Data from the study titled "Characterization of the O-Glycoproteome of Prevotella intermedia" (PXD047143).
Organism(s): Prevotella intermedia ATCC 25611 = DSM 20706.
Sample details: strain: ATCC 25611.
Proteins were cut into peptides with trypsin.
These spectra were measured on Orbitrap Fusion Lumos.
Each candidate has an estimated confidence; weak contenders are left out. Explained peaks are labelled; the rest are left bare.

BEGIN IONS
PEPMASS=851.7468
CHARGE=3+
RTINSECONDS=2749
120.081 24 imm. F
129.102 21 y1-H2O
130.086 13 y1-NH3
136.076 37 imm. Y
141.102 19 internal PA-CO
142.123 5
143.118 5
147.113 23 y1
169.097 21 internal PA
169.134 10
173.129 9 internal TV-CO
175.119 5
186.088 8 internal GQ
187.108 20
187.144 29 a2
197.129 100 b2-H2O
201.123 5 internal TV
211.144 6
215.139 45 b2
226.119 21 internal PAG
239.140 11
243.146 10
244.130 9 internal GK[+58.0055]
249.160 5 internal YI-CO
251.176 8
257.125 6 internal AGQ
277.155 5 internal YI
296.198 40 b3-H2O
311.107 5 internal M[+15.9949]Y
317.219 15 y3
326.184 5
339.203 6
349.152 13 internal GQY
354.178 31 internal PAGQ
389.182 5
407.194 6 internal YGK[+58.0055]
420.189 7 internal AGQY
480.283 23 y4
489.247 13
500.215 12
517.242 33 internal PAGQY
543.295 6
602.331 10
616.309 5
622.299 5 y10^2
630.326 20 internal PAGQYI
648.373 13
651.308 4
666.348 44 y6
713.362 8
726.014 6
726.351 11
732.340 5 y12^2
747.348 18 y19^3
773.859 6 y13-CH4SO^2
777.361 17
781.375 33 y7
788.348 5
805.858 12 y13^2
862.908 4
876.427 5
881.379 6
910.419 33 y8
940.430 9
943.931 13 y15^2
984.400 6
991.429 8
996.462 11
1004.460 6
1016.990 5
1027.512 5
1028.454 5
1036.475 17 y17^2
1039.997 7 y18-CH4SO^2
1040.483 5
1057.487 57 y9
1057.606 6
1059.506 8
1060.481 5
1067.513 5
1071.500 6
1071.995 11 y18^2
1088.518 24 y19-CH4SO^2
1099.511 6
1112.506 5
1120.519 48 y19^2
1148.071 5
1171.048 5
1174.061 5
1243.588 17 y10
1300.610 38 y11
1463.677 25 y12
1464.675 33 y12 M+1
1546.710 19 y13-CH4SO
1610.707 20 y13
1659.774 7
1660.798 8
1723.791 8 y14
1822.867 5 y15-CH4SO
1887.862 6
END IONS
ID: ITVPAGQYIM[+15.9949]YGK[+58.0055]FEDGEYGIK, moderate, 75%
Neutral mass: 2552.219 Da